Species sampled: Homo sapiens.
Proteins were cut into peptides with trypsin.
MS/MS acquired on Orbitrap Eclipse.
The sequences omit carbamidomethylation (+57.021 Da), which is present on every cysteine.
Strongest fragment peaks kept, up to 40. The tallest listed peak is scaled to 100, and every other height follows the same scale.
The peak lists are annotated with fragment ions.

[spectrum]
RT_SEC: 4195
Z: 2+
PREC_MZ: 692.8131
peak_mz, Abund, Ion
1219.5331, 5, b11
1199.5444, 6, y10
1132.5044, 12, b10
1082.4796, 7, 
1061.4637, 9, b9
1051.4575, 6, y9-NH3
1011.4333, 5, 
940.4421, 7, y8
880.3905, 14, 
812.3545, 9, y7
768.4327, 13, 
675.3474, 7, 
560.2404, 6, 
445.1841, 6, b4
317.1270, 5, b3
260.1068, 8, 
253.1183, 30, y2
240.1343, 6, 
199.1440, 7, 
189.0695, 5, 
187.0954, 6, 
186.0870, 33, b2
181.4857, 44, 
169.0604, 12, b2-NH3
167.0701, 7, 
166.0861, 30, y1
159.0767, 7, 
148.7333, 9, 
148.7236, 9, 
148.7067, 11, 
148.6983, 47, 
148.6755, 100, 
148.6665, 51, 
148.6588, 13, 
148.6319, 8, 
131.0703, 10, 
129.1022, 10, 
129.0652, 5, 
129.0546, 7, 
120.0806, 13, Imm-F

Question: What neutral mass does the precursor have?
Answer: Subtract 1.00728 from the m/z and multiply the result by 2: 1383.612 Da.

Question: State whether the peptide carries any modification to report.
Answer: No, nothing to report.

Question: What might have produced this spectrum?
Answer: GQMQKPFEDASF
Certainty: 0.99

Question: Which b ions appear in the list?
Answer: b2, b3, b4, b9, b10 and b11.